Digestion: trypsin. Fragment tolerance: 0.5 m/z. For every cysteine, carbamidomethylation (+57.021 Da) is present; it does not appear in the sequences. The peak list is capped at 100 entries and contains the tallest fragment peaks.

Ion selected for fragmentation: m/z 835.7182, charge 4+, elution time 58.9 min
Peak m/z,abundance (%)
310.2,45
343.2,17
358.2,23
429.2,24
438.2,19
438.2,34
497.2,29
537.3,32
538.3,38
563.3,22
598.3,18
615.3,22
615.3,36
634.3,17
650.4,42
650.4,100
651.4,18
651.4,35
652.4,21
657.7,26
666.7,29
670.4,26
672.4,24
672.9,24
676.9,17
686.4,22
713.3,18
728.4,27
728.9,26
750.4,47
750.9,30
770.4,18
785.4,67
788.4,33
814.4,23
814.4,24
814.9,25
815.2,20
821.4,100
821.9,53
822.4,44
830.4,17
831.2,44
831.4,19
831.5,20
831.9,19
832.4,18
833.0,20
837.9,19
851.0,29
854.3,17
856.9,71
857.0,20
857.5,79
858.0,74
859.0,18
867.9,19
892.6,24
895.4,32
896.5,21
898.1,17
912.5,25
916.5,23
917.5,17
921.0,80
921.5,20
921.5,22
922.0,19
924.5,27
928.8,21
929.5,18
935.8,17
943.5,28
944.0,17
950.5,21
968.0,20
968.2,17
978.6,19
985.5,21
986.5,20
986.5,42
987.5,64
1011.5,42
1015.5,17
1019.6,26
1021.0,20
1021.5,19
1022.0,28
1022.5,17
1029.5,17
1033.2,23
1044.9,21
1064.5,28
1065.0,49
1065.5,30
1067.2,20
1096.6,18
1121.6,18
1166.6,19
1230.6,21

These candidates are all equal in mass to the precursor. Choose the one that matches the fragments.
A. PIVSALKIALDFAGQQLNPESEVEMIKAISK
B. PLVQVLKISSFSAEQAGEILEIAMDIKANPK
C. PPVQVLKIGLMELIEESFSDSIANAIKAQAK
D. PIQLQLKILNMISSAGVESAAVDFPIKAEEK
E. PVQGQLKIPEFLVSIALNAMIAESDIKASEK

Answer B: PLVQVLKISSFSAEQAGEILEIAMDIKANPK.

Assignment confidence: 0.99
Explained peaks: 358.2 (y3), 429.2 (y4), 670.4 (y6), 785.4 (y7), 916.5 (y8), 987.5 (y9), 615.3 (y11++), 821.4 (y15++), 857.5 (y16++), 921.0 (y17++), 985.5 (y18++), 1021.0 (y19++), 1065.0 (y20++), 788.4 (y22+++), 310.2 (b3), 438.2 (b4), 537.3 (b5), 650.4 (b6), 978.6 (b9), 750.4 (b14++), 814.4 (b15++), 1065.5 (b10 or b30+++), 831.2 (prec-H2O++++), 651.4 (b6 13C)